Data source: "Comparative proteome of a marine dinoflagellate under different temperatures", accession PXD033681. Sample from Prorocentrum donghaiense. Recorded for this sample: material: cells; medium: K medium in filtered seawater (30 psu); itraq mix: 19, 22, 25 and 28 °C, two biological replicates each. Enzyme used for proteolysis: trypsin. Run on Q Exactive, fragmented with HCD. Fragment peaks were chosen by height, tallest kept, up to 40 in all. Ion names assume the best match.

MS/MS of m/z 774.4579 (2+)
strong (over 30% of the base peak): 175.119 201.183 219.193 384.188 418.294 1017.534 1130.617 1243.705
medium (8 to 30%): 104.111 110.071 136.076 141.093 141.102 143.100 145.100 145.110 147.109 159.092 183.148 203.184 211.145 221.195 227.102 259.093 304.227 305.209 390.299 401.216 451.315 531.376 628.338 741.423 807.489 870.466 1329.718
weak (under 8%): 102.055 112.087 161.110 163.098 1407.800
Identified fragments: {"y1": 175.119, "y3": 401.216, "y6": 628.338, "y7": 741.423, "y8": 870.466, "y9": 1017.534, "y10": 1130.617, "b1": 418.294, "b2": 531.376, "b4": 807.489, "y3-17": 384.188, "a1": 390.299, "LP-28 internal": 183.148, "LP internal": 211.145, "PE internal": 227.102, "immonium E": 102.055, "immonium R-17": 112.087, "cleaved tag": 305.209}
Leading candidate: [+304.2054]-LIFELGGLPER, 0.55; alternatively [+304.2054]-LLFELGGLPER, 0.40
The sequence fits with Ile and with Leu.